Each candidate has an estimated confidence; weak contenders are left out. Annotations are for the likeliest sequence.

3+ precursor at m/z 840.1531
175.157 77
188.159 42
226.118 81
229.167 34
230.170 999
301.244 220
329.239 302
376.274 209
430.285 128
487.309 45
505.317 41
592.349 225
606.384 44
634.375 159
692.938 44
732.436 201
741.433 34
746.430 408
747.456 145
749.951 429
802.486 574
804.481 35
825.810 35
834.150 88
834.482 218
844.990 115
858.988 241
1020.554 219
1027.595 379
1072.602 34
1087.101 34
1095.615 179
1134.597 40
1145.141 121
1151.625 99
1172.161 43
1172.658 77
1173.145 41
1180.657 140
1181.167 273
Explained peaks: 230.170 is tag ion, 802.486 is y5, 749.951 is y9++, 746.430 is b10++, 1027.595 is y7, 329.239 is b1, 858.988 is b12++, 592.349 is y3, 301.244 is a1, 1020.554 is b8, 834.482 is parent-NH3+++, 376.274 is y1, 1095.615 is y16++, 634.375 is b4, 747.456 is b5, 430.285 is b2, 834.150 is parent-H2O+++, 226.118 is internal PQ, 487.309 is b3, 606.384 is a4, 505.317 is y2, 1134.597 is b9, 804.481 is b6, 741.433 is y9-NH3++, 1087.101 is y16-NH3++
Call: [TMT6plex]-VTGFLGTN[Deamidated]NK[TMT6plex]PQPISEK[TMT6plex] (98%)
Formula: C105[13C]12H191N24[15N]3O33; Calculated monoisotopic mass: 2517.4411 Da; Mass error: -1.4 ppm; Intensity explained: 80%; Bonds covered: 13 of 16

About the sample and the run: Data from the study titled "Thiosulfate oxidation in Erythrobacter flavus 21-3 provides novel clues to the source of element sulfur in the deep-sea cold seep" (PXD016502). In terms of species, the sample is from Qipengyuania flava. Digestion was done with trypsin. The instrument was Q Exactive Plus, and the fragmentation method was HCD.